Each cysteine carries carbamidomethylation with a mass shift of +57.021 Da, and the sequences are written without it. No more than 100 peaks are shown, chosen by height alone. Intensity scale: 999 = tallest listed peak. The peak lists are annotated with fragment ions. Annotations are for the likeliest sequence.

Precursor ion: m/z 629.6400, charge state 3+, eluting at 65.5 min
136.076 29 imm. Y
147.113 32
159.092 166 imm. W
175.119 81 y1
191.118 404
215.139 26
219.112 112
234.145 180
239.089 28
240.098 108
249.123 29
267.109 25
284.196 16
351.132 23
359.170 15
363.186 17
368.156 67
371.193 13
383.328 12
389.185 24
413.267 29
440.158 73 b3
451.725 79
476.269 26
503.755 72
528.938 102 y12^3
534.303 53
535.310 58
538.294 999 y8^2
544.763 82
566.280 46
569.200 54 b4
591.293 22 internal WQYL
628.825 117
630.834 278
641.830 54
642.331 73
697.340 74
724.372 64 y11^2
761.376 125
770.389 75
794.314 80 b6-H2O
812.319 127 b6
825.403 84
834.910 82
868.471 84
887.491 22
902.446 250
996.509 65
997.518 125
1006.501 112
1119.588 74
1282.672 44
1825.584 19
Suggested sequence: [Acetyl]-MEHEKDPGWQYLRR, strong
Formula: C83H123N25O24S
Matched intensity: 35%
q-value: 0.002
Protein match: Myosin-4 (unc-54, P02566)

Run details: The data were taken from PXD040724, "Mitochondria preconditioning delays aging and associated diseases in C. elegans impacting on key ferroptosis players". Species: Caenorhabditis elegans. Recorded for this sample: material: whole worms; extract: tryptic digest of worm lysate. The proteins were cleaved with trypsin. Source instrument: Q Exactive.